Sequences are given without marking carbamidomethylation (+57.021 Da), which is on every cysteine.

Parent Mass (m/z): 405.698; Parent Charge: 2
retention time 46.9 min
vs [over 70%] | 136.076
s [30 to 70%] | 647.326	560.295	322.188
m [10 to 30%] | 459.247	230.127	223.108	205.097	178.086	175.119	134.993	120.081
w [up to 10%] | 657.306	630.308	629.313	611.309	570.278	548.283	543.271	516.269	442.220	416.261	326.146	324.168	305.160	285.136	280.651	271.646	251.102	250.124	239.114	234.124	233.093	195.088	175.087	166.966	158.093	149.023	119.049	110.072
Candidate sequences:
- YSTHFR (very strong)
Modified residues: none | Elemental formula: C37H51N11O10 | Calculated monoisotopic mass: 809.3820 Da | Backbone bonds with an ion: 5 of 5 | Protein's organism: Homo sapiens | Residues whose order the peaks leave open: none
What each peak is: imm(H) 110.072 | imm(F) 120.081 | imm(Y) 136.076 | y1-NH3 158.093 | y1 175.119 | a2 223.108 | b2-H2O 233.093 | internal TH 239.114 | b2 251.102 | y4-H2O^2+ 271.646 | y4^2+ 280.651 | internal HF 285.136 | y2-NH3 305.160 | y2 322.188 | y5^2+ 324.168 | internal STH 326.146 | y3-NH3 442.220 | y3 459.247 | y4-NH3 543.271 | y4 560.295 | y5-H2O 629.313 | y5 647.326

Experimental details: Sample species: Homo sapiens. Fragmentation was carried out by HCD.